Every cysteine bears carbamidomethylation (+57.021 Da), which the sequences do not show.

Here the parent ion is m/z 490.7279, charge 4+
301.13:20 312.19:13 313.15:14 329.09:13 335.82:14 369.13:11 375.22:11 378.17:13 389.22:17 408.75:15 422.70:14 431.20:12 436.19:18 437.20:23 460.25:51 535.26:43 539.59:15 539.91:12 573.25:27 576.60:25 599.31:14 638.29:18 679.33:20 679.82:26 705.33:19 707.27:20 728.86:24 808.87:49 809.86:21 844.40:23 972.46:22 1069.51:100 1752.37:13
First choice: ASGQCVCKPGATGLHCEK (confidence 0.99)
Modified residues: only the fixed ones
Molecular formula: C78H130N26O27S3
Calculated monoisotopic mass: 1958.8761 Da
Error: +3.3 ppm
Share of listed intensity explained: 49%
Protein: Laminin subunit alpha-1 (Lama1, P19137)
Position in protein: 1531-1548
Precursor neutral mass: 1958.882 Da
Stretches of unproven order: A1-Q4, G10-A11, T12-L14, C16-K18
Assignments:
422.70  y7^2+
436.19  y3
535.26  y10^2+
539.59  y14^3+
573.25  y4
599.31  y11^2+
679.33  y12^2+
728.86  y13^2+
808.87  y14^2+
844.40  y7
972.46  y9
1069.51  y10

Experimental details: Organism: Mus musculus. Conditions of this sample: strain: EB5 mouse embryonic stem cells expressing biotinylated dCas9; material: soluble chromatin; treatment: guide RNA targeting Nanog promoter (gRNA2); extract: streptavidin affinity purification, on-bead trypsin digestion. Digestion was done with trypsin. Fragment spectra were generated by HCD and measured on Q Exactive.